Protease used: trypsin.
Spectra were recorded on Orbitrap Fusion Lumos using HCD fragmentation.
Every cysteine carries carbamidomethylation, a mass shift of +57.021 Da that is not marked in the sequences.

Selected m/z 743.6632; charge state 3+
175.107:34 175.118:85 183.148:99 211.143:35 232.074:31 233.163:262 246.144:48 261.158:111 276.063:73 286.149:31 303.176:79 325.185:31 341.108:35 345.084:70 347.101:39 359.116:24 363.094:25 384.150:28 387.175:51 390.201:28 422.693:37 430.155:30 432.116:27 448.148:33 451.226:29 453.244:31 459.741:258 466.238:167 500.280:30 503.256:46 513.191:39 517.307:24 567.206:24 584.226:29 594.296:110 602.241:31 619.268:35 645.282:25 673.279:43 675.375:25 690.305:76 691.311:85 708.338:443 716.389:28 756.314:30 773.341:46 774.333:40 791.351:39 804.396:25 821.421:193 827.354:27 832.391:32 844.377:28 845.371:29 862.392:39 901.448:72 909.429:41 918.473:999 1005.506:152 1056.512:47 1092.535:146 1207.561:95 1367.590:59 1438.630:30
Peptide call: FIEDNATACDSSPLNQYQR - 0.99
Mods: only the fixed ones
Molecular formula: C93H141N27O35S
Theoretical neutral mass: 2227.9804 Da
Intensity explained: 86%
Bond coverage: 16 of 18
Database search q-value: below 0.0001
Stretches of unproven order: F1-I2, D4-N5
Peak identities:
175.107 34 unassigned
175.118 85 y1
183.148 99 int(PL-CO)
211.143 35 int(PL)
232.074 31 int(AC)
233.163 262 a2
246.144 48 unassigned
261.158 111 b2
276.063 73 int(CD)
286.149 31 y2-NH3
303.176 79 y2
325.185 31 int(PLN)
341.108 35 int(EDN-H2O)
345.084 70 int(CDS-H2O)
347.101 39 int(ACD)
359.116 24 int(EDN)
363.094 25 int(CDS)
384.150 28 unassigned
387.175 51 unassigned
390.201 28 b3
422.693 37 unassigned
430.155 30 int(EDNA)
432.116 27 unassigned
448.148 33 int(TACD)
451.226 29 y7-NH3^2+
453.244 31 int(PLNQ)
459.741 258 y7^2+
466.238 167 y3
500.280 30 unassigned
503.256 46 y8^2+
513.191 39 unassigned
517.307 24 unassigned
567.206 24 unassigned
584.226 29 unassigned
594.296 110 y4
602.241 31 b5-NH3
619.268 35 b5
645.282 25 unassigned
673.279 43 b6-NH3
675.375 25 unassigned
690.305 76 b6
691.311 85 y5-NH3
708.338 443 y5
716.389 28 unassigned
756.314 30 unassigned
773.341 46 b7-H2O
774.333 40 unassigned
791.351 39 b7
804.396 25 y6-NH3
821.421 193 y6
827.354 27 unassigned
832.391 32 unassigned
844.377 28 b8-H2O
845.371 29 unassigned
862.392 39 b8
901.448 72 y7-NH3
909.429 41 unassigned
918.473 999 y7
1005.506 152 y8
1056.512 47 unassigned
1092.535 146 y9
1207.561 95 y10
1367.590 59 y11
1438.630 30 y12